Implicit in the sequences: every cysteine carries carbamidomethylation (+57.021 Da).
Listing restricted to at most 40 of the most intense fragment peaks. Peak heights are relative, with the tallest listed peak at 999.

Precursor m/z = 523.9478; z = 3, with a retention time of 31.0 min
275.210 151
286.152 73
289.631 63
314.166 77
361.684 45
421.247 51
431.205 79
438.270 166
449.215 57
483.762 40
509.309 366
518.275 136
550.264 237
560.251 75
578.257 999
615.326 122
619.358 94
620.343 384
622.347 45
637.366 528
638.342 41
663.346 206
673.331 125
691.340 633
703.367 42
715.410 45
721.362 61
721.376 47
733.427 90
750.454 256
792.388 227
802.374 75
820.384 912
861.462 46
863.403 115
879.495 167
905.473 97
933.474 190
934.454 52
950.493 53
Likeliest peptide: ERYEIELQAYKK
How sure: confident
Alternative assignments: none found
Modified residues: none; Elemental formula: C71H112N18O22; Monoisotopic mass: 1568.8199 Da; Share of listed intensity explained: 88%; Protein match: HMG box domain-containing protein (EDS130_LOCUS5862, A0A816BZ54); Residues: 71-82; Precursor neutral mass: 1568.822 Da; Residues the ladder does not order: E1-R2
Peak assignments:
  275.210 y2+
  438.270 y3+
  509.309 y4+
  637.366 y5+
  750.454 y6+
  879.495 y7+
  286.152 b2+
  449.215 b3+
  578.257 b4+
  289.631 b4++
  691.340 b5+
  820.384 b6+
  933.474 b7+
  421.247 y3-NH3+
  620.343 y5-NH3+
  733.427 y6-NH3+
  431.205 b3-H2O+
  560.251 b4-H2O+
  673.331 b5-H2O+
  802.374 b6-H2O+
  703.367 b11-H2O++
  550.264 a4+
  663.346 a5+
  792.388 a6+
  905.473 a7+
  518.275 precursor-NH3+++

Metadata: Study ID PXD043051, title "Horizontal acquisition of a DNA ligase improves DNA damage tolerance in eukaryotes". The sample was prepared from Adineta vaga. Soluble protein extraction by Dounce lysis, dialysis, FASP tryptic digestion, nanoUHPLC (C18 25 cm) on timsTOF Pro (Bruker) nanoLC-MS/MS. Sample conditions: material: whole animal soluble protein extract. Proteolysis was carried out with trypsin. Instrument = timsTOF Pro.